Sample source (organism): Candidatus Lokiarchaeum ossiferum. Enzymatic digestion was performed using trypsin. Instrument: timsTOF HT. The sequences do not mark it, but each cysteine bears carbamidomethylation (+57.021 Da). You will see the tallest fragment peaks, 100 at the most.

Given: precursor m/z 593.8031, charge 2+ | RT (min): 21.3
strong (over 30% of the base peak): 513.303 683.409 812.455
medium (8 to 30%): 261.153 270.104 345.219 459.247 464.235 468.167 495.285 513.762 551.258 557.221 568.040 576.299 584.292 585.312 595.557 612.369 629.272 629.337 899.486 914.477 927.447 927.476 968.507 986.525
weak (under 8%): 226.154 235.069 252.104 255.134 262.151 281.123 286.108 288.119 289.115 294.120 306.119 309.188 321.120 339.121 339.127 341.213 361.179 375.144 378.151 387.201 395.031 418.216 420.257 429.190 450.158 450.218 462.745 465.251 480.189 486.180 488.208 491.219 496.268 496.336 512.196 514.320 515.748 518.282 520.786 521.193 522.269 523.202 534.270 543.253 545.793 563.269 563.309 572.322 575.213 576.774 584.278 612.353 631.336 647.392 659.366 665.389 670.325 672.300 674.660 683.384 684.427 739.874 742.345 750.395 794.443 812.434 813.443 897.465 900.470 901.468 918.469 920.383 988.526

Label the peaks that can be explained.
226.154,y2-H2O
270.104,b3-H2O
288.119,b3
345.219,y3
375.144,b4
486.180,b5-H2O
495.285,y5-H2O
496.268,y5-NH3
513.303,y5
557.221,b6-H2O
612.369,y6
665.389,y7-H2O
683.409,y7
794.443,y8-H2O
812.455,y8
899.486,y9
968.507,y10-H2O
986.525,y10

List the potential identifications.
EASSEAVPATPK
Estimated probability: 0.99

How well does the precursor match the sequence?
The calculated m/z equals 593.8011; accordingly, the error equals +3.3 ppm.

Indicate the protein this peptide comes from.
Ribonuclease PH (NEF87_002550, A0ABY6HS78), residues 269 to 280.